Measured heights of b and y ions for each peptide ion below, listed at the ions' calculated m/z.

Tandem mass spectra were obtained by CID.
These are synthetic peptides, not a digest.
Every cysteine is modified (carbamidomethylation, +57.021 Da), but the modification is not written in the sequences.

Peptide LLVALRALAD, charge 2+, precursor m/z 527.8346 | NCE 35
227.175 182 <b2>;
326.244 106 <b3>;
333.737 15 <b6++>;
369.255 288 <b7++>;
389.203 30 <y4>;
397.281 999 <b4>;
414.751 772 <y8++>;
425.797 76 <b8++>;
461.316 439 <b9++>;
471.293 303 <y9++>;
510.365 802 <b5>;
658.388 454 <y6>;
666.466 45 <b6>;
737.503 15 <b7>;
828.494 166 <y8>;
850.587 15 <b8>;
941.578 45 <y9>

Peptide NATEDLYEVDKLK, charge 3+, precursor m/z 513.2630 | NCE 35
186.087 60 <b2>;
301.697 10 <y5++>;
366.219 20 <y6++>;
447.750 30 <y7++>;
503.319 40 <y4>;
504.292 50 <y8++>;
561.806 60 <y9++>;
602.387 30 <y5>;
626.327 100 <y10++>;
676.851 999 <y11++>;
712.369 110 <y12++>;
731.430 30 <y6>

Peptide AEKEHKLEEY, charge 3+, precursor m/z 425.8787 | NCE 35
165.095 70 <b3++>;
182.081 170 <y1>;
201.087 30 <b2>;
298.145 30 <b5++>;
311.124 10 <y2>;
362.193 30 <b6++>;
409.706 20 <y6++>;
418.735 20 <b7++>;
474.227 50 <y7++>;
483.256 80 <b8++>;
538.275 110 <y8++>;
547.777 999 <b9++>;
595.283 20 <b5>;
602.796 90 <y9++>;
681.345 20 <y5>

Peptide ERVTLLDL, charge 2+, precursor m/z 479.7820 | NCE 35
247.129 759 <y2>;
286.151 80 <b2>;
356.721 60 <b6++>;
360.213 190 <y3>;
385.219 60 <b3>;
414.235 869 <b7++>;
473.297 60 <y4>;
486.267 50 <b4>;
574.345 40 <y5>;
599.351 260 <b5>;
673.413 50 <y6>;
712.435 999 <b6>;
827.462 639 <b7>

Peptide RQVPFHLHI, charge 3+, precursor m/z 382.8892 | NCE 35
132.102 110 <y1>;
241.148 60 <b4++>;
260.156 160 <y4++>;
269.161 110 <y2>;
285.167 140 <b2>;
333.690 30 <y5++>;
383.211 10 <b6++>;
431.750 10 <y7++>;
439.753 120 <b7++>;
481.288 20 <b4>;
495.780 30 <y8++>;
508.283 999 <b8++>;
519.304 210 <y4>;
628.357 150 <b5>;
666.372 60 <y5>;
763.425 50 <y6>;
765.415 40 <b6>;
878.500 70 <b7>

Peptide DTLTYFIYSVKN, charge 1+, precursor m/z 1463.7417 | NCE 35
431.214 10 <b4>;
447.256 82 <y4>;
594.277 102 <b5>;
610.320 560 <y5>;
723.404 999 <y6>;
741.345 459 <b6>;
854.429 693 <b7>;
870.472 296 <y7>;
1017.493 571 <b8>;
1033.535 194 <y8>;
1104.525 275 <b9>;
1134.583 184 <y9>;
1203.593 173 <b10>;
1247.667 82 <y10>;
1331.688 275 <b11>;
1348.715 724 <y11>

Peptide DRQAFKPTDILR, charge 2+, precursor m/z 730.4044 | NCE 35
272.135 30 <b2>;
357.711 60 <y6++>;
373.701 50 <b6++>;
400.194 30 <b3>;
401.287 310 <y3>;
471.231 130 <b4>;
472.751 20 <b8++>;
495.293 20 <y8++>;
516.314 20 <y4>;
530.811 40 <y9++>;
586.807 30 <b10++>;
594.840 50 <y10++>;
617.362 70 <y5>;
618.299 60 <b5>;
643.349 60 <b11++>;
672.891 999 <y11++>;
714.414 230 <y6>;
746.394 70 <b6>;
842.509 40 <y7>;
843.447 30 <b7>;
944.495 70 <b8>;
989.578 60 <y8>;
1059.522 340 <b9>;
1060.615 200 <y9>;
1172.606 40 <b10>;
1188.674 70 <y10>;
1285.690 120 <b11>

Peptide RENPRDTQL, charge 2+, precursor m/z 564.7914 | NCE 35
286.151 40 <b2>;
327.178 70 <b5++>;
361.208 10 <y3>;
384.691 999 <b6++>;
400.194 80 <b3>;
435.215 50 <b7++>;
486.741 20 <y8++>;
497.247 10 <b4>;
499.244 140 <b8++>;
729.389 50 <y6>;
768.375 20 <b6>;
843.432 50 <y7>;
972.474 30 <y8>

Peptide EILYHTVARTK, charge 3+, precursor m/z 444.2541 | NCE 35
238.153 10 <y4++>;
243.134 30 <b2>;
287.687 10 <y5++>;
338.211 220 <y6++>;
356.218 10 <b3>;
404.262 10 <y3>;
406.741 400 <y7++>;
428.732 40 <b7++>;
475.299 150 <y4>;
488.272 999 <y8++>;
542.301 20 <b9++>;
544.814 939 <y9++>;
574.367 20 <y5>;
592.825 90 <b10++>;
601.356 50 <y10++>;
675.415 20 <y6>